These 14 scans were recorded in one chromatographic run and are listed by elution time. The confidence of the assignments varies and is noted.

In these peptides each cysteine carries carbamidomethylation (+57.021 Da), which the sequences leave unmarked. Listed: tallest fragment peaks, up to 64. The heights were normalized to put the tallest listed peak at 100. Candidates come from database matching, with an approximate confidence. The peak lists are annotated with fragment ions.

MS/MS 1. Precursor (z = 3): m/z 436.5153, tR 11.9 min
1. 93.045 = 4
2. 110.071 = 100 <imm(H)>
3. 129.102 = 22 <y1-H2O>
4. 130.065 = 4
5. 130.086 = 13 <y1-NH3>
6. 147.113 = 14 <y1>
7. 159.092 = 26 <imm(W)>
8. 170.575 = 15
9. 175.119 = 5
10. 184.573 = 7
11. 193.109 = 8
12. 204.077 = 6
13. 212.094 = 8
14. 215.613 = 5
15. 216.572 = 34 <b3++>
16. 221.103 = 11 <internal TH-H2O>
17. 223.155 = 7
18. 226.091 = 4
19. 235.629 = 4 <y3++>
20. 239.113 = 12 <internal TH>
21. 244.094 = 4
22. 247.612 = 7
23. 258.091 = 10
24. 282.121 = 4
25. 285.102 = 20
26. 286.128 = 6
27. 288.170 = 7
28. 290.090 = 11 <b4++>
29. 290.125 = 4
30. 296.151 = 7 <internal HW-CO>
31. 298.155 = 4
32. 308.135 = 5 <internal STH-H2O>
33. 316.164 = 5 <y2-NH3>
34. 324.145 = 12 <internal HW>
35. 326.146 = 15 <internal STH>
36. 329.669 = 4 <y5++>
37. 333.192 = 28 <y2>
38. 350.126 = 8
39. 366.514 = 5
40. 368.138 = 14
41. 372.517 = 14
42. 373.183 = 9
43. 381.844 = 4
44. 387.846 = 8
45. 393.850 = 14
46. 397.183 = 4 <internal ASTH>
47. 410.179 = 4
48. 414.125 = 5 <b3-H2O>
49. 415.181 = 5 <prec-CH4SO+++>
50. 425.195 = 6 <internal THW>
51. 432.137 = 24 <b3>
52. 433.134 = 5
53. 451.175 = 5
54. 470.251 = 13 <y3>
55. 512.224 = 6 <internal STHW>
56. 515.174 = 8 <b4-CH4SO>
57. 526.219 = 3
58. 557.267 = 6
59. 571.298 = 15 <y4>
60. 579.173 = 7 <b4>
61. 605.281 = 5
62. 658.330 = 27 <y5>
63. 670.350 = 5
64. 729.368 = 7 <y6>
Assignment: HMM(+31.99)M(+15.99)ASTHWK [50%] / HM(+31.99)MM(+15.99)ASTHWK [40%]
Species: Mytilus edulis

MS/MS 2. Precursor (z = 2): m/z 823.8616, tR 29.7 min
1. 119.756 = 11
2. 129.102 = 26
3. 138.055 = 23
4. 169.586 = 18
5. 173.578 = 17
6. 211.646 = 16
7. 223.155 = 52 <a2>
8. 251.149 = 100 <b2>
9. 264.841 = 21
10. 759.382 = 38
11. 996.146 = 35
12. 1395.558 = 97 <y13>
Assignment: HLSADSDNDDINSSR picked at isotope +1 [60%]

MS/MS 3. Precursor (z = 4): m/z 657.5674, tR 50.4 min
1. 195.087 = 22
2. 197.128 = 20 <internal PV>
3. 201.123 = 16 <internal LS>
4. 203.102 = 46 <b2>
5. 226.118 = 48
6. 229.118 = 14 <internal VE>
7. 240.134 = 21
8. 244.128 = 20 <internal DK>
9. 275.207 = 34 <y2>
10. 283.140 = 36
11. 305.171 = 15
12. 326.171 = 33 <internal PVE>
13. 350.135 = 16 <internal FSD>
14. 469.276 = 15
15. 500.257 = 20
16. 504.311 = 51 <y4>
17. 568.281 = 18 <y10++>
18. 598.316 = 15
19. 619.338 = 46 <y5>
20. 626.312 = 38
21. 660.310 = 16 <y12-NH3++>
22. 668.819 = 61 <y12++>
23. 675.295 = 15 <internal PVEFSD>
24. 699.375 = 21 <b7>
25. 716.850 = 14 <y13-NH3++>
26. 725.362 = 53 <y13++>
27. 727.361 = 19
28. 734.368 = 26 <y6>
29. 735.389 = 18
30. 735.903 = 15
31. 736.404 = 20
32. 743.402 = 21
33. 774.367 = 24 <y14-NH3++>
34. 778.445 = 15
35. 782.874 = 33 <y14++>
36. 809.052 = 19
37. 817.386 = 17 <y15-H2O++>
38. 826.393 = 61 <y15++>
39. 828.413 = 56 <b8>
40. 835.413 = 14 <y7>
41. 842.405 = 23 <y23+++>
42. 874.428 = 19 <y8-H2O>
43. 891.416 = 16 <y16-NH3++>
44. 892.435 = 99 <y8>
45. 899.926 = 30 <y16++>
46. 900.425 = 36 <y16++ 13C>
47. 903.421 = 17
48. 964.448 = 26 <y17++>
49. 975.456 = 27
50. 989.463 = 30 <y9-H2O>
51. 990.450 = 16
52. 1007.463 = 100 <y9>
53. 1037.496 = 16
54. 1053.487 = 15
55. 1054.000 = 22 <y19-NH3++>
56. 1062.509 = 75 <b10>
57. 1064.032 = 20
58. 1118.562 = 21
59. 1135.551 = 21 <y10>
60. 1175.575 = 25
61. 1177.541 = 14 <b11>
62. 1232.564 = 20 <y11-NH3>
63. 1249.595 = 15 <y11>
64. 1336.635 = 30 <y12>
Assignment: TTGDKPVEFSDLSNKN(+0.98)GTDDTQKK picked at isotope +1 [90%]
Monoisotopic mass: 2625.2406 Da | Species: Mytilus edulis | Order not fixed by the main ion series: G3-V7, T21-Q22

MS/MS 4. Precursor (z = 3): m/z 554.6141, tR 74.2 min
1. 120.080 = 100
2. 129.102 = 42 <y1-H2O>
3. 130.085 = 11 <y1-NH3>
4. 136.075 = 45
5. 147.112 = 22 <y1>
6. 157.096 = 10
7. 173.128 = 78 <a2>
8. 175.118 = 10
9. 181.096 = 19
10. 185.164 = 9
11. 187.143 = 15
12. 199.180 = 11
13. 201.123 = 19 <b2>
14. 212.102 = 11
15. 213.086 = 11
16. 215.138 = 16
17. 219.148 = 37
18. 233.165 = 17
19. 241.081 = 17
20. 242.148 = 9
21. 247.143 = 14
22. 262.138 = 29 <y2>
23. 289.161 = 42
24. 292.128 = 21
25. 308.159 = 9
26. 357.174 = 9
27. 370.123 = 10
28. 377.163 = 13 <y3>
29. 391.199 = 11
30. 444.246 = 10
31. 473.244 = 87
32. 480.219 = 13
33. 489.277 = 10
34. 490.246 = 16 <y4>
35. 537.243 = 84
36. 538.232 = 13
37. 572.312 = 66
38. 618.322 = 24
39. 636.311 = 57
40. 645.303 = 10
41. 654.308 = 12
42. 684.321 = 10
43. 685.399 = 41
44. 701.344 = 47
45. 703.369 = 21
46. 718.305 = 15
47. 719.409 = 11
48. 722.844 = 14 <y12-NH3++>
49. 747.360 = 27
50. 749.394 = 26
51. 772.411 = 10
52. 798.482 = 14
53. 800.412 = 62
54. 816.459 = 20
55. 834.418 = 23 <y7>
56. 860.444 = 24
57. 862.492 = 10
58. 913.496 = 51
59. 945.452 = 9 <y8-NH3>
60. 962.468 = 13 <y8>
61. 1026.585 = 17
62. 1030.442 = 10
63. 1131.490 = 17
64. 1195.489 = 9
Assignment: SLQEELQN(+0.98)TKIDDK [90%]
Monoisotopic mass: 1660.8156 Da | Species: Mytilus edulis | Order not fixed by the main ion series: S1-L2, Q3-L6, N8-K10

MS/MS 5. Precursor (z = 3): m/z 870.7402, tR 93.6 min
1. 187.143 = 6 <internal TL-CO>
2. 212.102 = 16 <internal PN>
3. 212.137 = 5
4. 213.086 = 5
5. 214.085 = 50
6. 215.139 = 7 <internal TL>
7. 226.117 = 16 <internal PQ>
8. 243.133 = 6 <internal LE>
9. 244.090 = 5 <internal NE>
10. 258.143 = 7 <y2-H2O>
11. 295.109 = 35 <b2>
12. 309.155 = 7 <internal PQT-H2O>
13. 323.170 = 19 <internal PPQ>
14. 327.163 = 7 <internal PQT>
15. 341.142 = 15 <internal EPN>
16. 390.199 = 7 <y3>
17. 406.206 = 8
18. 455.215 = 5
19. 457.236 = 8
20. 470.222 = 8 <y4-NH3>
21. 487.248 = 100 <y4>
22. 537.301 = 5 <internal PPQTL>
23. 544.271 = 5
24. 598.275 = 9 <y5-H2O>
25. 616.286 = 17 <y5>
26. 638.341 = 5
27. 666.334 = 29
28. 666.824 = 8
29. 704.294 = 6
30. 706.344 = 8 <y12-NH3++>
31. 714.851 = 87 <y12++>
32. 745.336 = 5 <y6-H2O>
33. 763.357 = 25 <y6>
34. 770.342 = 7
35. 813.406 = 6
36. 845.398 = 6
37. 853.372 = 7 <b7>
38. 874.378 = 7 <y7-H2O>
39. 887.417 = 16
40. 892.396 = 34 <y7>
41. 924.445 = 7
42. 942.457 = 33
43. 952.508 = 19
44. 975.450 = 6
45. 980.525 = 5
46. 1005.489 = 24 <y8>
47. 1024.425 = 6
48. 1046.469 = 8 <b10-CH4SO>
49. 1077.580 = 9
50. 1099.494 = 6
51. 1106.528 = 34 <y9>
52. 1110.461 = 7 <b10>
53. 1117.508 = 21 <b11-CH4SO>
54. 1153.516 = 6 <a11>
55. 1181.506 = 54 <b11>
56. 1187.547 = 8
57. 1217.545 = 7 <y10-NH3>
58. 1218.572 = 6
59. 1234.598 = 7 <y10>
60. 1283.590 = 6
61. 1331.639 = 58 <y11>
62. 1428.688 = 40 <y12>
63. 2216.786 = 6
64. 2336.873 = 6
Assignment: FM(+15.99)LDDSKDAAAPPQTLEFEPNEK picked at isotope +1 [99%]
Monoisotopic mass: 2608.2003 Da | Order not fixed by the main ion series: F1-M2, L3-K7, D8-A10, N21-K23

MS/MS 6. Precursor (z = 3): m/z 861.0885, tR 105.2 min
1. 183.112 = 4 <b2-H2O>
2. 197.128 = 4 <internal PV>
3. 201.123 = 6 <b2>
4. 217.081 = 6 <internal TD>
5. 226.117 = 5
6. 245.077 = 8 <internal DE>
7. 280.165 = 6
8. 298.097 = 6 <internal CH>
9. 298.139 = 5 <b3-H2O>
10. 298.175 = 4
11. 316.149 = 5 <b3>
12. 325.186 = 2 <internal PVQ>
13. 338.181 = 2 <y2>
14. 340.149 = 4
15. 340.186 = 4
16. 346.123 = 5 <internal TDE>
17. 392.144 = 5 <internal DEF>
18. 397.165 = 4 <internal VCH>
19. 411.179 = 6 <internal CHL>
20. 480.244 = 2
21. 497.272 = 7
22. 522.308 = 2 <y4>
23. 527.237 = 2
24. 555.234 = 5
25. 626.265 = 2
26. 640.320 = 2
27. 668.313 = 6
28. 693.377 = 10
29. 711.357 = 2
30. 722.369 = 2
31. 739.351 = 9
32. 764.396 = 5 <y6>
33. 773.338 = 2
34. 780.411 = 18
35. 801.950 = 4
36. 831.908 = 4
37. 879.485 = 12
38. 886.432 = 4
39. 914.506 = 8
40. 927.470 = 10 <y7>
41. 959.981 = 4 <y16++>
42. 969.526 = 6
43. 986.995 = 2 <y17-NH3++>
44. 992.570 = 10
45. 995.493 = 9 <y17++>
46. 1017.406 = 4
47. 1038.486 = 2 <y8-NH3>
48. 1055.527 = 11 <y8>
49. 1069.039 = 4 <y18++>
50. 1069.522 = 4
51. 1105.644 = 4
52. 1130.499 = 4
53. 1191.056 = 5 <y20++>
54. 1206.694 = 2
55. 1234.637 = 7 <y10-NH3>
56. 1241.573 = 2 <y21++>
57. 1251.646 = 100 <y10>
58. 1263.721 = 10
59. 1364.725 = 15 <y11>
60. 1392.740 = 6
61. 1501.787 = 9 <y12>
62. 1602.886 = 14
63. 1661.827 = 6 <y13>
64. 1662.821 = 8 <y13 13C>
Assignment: VTDEFASAVCHLPVQYNQAIYR [75%]

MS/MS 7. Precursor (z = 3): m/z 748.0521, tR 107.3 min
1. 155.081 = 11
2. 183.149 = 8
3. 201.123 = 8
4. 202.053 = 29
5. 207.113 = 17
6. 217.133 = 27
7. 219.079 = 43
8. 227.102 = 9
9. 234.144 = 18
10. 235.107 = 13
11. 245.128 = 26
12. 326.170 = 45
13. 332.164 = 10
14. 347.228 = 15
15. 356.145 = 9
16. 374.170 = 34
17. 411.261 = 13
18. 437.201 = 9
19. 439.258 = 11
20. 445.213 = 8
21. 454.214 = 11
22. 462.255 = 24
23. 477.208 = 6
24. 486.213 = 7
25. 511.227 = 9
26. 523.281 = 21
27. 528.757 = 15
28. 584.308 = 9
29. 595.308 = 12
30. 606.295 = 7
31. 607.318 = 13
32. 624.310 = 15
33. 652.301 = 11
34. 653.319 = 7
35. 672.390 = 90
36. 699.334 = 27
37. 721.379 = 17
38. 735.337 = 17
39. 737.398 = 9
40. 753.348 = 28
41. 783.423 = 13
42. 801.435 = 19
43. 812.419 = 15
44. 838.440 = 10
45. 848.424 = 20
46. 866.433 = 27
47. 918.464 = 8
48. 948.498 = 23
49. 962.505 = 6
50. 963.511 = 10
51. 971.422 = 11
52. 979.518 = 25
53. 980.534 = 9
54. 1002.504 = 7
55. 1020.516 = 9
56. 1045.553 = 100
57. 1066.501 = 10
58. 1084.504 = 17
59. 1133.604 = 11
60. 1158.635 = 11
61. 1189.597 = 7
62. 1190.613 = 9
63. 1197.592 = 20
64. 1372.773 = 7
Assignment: not identified

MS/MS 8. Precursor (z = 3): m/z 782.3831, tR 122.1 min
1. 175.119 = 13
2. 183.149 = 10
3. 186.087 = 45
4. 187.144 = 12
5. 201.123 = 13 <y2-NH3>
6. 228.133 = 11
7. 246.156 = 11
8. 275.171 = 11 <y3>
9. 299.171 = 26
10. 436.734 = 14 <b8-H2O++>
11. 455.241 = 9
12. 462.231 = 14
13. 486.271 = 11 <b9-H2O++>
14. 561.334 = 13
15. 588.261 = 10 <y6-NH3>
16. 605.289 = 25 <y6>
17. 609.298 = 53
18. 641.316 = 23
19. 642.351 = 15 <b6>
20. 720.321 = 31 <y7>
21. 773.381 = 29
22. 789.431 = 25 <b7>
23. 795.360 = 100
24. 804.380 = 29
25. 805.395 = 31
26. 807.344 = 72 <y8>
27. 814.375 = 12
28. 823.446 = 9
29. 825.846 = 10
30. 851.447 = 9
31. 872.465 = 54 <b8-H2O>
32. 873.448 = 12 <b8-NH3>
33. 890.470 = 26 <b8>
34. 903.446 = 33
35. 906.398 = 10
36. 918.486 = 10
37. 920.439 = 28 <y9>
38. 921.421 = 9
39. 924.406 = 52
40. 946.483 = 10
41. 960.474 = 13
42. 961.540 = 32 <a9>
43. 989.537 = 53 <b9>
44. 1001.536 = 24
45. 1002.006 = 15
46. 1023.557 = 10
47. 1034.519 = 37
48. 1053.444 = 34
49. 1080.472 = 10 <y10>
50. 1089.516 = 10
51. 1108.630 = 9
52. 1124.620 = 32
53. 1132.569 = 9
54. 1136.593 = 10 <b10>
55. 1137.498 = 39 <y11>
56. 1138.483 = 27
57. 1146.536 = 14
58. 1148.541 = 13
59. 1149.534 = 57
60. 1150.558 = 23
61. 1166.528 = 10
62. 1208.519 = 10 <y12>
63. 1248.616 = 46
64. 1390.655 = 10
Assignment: RLDSLGFTVFAGCLSDQSDGAK picked at isotope +1 [99%]
Monoisotopic mass: 2343.1165 Da | Order not fixed by the main ion series: R1-G6, Q17-D19, G20-K22

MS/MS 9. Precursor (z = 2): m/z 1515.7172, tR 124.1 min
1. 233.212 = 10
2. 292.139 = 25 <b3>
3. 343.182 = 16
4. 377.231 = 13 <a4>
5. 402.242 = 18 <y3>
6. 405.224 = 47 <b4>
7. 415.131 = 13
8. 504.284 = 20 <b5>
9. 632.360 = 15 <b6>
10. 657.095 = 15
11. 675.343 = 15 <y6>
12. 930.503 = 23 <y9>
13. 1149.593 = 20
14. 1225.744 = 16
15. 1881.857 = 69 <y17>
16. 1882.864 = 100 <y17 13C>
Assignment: GPHLVQSDN(+0.98)SIPFWEYGGDAIASADNIR [50%] / GPHLVQSDNSIPFWEYGGDAIASADNIR picked at isotope +1 [35%]

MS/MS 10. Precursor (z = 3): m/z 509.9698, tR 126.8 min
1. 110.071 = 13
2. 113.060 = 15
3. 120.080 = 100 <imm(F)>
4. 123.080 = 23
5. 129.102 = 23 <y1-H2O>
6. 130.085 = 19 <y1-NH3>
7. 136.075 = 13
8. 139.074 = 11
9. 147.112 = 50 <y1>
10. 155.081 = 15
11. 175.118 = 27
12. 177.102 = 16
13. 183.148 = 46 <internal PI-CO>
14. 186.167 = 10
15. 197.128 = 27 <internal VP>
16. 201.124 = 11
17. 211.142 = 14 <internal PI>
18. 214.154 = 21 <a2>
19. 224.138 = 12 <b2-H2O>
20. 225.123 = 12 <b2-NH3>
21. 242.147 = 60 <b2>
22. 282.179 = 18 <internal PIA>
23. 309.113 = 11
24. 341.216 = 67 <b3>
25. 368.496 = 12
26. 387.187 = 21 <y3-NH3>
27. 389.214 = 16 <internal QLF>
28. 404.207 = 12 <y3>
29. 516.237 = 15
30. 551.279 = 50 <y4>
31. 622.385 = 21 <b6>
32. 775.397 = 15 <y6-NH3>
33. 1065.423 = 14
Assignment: QLVPIAIQLFQEK picked at isotope +1 [99%]
Monoisotopic mass: 1525.8868 Da | Species: Mytilus edulis | Order not fixed by the main ion series: Q1-L2, P4-A6, I7-L9, Q11-E12

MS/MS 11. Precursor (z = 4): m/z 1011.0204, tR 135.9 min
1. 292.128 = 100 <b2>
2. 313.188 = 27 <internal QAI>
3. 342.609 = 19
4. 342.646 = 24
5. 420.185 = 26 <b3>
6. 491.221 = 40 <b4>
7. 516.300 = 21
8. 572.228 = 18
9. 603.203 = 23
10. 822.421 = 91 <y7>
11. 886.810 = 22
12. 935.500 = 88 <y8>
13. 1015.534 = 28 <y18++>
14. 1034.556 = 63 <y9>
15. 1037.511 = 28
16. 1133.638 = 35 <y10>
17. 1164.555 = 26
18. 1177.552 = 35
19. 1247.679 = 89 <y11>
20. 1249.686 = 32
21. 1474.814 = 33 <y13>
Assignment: YQQAITPIHSLVDSVNDEANELQNLNVVLSHTNVHK picked at isotope +1 [85%]
Monoisotopic mass: 4039.0399 Da | Species: Mytilus edulis | Order not fixed by the main ion series: Y1-Q2, I5-E18, A19-Q23, N24-L25, S30-K36

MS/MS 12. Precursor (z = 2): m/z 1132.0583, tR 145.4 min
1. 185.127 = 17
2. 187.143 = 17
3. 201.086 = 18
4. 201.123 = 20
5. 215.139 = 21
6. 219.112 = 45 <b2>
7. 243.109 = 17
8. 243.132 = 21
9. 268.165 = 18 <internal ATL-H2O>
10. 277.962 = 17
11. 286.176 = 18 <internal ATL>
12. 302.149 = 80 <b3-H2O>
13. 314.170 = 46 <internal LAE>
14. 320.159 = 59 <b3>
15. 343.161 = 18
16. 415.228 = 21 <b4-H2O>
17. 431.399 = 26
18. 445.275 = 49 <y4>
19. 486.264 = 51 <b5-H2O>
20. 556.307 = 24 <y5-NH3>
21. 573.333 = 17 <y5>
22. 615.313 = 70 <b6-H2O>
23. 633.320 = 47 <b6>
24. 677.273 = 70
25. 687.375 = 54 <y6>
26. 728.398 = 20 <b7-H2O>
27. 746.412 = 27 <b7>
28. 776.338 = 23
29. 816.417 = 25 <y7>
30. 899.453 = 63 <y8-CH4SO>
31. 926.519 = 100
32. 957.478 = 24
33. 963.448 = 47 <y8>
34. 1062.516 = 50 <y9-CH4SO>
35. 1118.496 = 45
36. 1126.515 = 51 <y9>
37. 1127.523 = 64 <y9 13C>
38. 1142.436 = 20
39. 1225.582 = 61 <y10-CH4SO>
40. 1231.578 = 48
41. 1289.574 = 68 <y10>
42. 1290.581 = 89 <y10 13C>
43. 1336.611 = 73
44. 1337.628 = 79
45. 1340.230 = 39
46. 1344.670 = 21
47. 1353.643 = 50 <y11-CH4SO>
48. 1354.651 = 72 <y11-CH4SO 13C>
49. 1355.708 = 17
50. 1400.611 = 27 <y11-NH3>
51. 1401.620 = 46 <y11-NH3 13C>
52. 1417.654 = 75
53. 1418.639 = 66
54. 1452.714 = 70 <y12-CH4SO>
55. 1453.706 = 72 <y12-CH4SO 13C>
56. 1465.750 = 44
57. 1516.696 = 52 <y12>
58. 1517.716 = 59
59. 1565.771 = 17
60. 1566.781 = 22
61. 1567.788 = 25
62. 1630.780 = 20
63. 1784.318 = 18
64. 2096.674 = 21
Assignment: FATLAELVQYYM(+15.99)ENQGQLK picked at isotope +1 [99%]
Monoisotopic mass: 2261.1038 Da | Species: Mytilus edulis | Order not fixed by the main ion series: F1-A2, L4-E6, V8-Q9, G16-K19

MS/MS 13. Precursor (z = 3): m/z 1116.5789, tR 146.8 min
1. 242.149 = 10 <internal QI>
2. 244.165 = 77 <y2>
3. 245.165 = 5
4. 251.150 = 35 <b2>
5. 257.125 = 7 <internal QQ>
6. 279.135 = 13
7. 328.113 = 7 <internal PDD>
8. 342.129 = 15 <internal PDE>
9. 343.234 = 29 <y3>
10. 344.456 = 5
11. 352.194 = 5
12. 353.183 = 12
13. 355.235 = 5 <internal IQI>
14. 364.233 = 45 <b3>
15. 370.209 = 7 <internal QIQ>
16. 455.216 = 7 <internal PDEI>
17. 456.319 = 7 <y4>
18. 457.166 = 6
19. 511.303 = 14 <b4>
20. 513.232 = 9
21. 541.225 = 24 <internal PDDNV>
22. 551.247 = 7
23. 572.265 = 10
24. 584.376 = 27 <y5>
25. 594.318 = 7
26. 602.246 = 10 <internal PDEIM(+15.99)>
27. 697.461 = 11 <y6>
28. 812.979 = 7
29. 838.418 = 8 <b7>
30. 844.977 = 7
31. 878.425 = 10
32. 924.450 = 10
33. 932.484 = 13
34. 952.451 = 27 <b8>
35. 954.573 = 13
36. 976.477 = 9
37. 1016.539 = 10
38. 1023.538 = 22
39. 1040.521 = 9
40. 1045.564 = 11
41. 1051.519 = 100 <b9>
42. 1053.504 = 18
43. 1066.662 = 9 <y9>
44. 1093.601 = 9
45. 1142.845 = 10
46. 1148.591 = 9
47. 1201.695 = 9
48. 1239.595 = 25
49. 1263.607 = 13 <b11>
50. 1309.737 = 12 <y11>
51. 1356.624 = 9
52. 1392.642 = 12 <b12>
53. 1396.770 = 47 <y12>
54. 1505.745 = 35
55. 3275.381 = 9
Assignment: LHLFPDDNVPDEIM(+15.99)ANISDQIQQIQIVPK picked at isotope +1 [95%]
Monoisotopic mass: 3345.6915 Da | Species: Mytilus edulis | Order not fixed by the main ion series: L1-H2, P5-D7, P10-D11, I13-I17, D19-Q20, I21-Q23, P28-K29

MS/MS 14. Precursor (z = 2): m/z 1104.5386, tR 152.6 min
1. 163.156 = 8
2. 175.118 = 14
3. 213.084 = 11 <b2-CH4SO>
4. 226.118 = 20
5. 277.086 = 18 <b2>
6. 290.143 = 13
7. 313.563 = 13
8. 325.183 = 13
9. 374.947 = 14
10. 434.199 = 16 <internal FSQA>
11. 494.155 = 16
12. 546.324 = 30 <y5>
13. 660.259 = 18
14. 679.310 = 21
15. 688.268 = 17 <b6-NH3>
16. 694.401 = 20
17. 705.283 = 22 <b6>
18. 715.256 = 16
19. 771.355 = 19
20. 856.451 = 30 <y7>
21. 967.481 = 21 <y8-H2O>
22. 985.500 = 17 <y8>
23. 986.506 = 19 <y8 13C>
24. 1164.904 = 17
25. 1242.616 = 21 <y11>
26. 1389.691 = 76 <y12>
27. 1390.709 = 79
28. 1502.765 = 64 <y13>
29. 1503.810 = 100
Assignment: M(+15.99)ETNNVIFSAVEYFSQALK picked at isotope +1 [90%]
Monoisotopic mass: 2206.0616 Da | Species: Mytilus edulis | Order not fixed by the main ion series: M1-E2, T3-V6, S9-V11, Y13-F14, S15-K19

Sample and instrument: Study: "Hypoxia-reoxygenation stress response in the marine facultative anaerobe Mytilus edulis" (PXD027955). Organism(s): Mytilus edulis. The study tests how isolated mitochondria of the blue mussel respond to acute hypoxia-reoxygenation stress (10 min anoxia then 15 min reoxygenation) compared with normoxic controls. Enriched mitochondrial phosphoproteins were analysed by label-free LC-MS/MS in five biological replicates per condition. The sample: material: digestive gland mitochondria; extract: phosphoprotein enrichment; treatment: normoxic control. The digest was prepared with trypsin. MS used: Q Exactive.